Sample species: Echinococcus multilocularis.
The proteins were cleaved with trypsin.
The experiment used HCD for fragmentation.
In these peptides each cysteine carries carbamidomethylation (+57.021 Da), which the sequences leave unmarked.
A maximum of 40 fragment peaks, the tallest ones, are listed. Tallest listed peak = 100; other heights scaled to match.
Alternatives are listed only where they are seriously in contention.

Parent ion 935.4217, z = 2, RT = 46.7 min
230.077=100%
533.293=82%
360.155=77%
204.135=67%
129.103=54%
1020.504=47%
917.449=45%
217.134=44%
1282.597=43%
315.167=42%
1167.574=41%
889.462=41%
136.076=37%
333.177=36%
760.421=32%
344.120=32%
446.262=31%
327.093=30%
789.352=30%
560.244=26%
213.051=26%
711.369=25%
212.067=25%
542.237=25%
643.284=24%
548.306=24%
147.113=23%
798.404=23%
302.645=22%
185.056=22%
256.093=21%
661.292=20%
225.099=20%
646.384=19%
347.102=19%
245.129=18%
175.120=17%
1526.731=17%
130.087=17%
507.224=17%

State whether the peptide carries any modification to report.
No, none to report.

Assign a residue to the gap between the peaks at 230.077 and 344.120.
Gap: 114.043 | Match: asparagine (N) | Residue mass: 114.043

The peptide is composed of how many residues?
16 residues in total.

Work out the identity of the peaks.
147.113 y(1) | 204.135 y(2) | 333.177 y(3) | 446.262 y(4) | 533.293 y(5) | 646.384 y(6) | 760.421 y(7) | 889.462 y(8) | 1020.504 y(9) | 1167.574 y(10) | 1282.597 y(11) | 1526.731 y(13) | 230.077 b(2) | 344.120 b(3) | 129.103 y(1)-H2O | 130.087 y(1)-NH3 | 315.167 y(3)-H2O | 212.067 b(2)-H2O | 213.051 b(2)-NH3 | 327.093 b(3)-NH3 | 217.134 internal PF-CO | 245.129 internal PF | 360.155 internal PFD | 507.224 internal PFDF

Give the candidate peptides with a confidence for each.
#1 DNNPFDFMENISLEGK | near certain, 99%

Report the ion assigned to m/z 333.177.
m/z 333.177 is labelled y(3), which refers to the last 3 residues (EGK), charge 1+.

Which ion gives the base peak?
The peak at m/z 230.077 is b(2): the first 2 residues (DN), charge 1+.

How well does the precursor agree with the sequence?
The theoretical m/z is 935.4198, which gives an error of +2.0 ppm.

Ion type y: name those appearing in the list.
y1, y2, y3, y4, y5, y6, y7, y8, y9, y10, y11 and y13.